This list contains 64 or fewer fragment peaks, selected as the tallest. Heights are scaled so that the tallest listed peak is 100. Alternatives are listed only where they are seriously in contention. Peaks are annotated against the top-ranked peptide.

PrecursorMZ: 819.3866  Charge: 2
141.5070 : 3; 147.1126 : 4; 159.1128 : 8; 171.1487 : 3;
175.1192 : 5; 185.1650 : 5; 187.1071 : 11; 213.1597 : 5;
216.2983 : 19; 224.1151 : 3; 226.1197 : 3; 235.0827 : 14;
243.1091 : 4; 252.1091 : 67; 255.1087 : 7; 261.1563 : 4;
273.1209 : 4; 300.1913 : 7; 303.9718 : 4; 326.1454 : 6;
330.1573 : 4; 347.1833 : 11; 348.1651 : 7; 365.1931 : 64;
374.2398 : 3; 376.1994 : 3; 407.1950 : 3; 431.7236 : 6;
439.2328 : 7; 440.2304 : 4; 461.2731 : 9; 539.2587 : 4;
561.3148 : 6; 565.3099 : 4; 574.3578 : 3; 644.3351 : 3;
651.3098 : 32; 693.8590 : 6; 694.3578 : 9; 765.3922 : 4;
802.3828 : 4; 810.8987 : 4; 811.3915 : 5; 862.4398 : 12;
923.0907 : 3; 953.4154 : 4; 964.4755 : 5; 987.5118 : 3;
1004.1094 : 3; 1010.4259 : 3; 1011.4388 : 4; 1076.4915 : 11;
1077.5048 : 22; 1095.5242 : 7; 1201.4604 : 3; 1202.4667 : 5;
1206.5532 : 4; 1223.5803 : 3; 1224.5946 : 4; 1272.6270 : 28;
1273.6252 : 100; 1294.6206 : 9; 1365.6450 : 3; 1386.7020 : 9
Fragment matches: 147.1126 -> y1 +K; 261.1563 -> y2 +N; 374.2398 -> y3 +L; 461.2731 -> y4 +S; 574.3578 -> y5 +L; 964.4755 -> y8 +C[Carbamidomethyl]Q[Deamidated]T; 1095.5242 -> y9 +M; 1223.5803 -> y10 +Q; 1294.6206 -> y11 +A; 1365.6450 -> y12 +A; 273.1209 -> b3 +GNT; 1077.5048 -> y9-H2O; 539.2587 -> y9-H2O 2+; 1206.5532 -> y10-NH3; 255.1087 -> b3-H2O; 326.1454 -> b4-H2O
Sequence: GNTAAQMC[Carbamidomethyl]Q[Deamidated]TLSLNK (confidence 98%)
Mass error: +2.3 ppm; Intensity explained: 15%; Cleavages seen: 10 of 14; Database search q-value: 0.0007; Precursor neutral mass: 1636.759 Da

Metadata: Species: Bos taurus. Recorded for this sample: material: testes parenchyma. Digestion of the proteins employed trypsin. The peptide ions were fragmented by HCD; the mass spectrometer was Q Exactive.